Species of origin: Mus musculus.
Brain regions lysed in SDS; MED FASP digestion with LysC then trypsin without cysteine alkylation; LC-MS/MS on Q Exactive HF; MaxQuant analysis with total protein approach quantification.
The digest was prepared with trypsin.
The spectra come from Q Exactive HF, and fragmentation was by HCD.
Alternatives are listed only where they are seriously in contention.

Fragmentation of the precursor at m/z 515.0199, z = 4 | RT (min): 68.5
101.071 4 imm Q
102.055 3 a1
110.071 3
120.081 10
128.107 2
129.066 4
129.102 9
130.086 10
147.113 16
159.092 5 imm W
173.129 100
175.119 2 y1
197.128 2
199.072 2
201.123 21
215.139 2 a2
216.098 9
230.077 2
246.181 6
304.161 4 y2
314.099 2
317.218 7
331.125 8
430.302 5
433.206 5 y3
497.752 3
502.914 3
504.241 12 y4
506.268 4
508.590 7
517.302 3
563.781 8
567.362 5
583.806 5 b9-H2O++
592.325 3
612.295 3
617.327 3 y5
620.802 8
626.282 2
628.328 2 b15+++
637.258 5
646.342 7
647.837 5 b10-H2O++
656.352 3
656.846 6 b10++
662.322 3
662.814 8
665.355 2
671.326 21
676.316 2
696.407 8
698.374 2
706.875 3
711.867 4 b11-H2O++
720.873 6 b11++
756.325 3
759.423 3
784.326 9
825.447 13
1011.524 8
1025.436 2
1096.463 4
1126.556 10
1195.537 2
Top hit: ELNERWRSLQQLAEER 90%
Chemical formula: C87H141N29O29
Matched intensity: 15%
Bonds covered: 6 of 15
Protein match: Spectrin alpha chain, non-erythrocytic 1 (Sptan1, P16546)
Location: 1210-1225
Taxon: Mus musculus
Residues whose order the peaks leave open: E1-Q10
Likely interfering peptide: SLTNDWEEHLAVK (3+, m/z 514.59): 147.113 y1 | 201.123 b2 | 246.181 y2 | 317.218 y3 | 430.302 y4 | 567.362 y5 | 696.407 y6 | 825.447 y7 | 1011.524 y8 | 1126.556 y9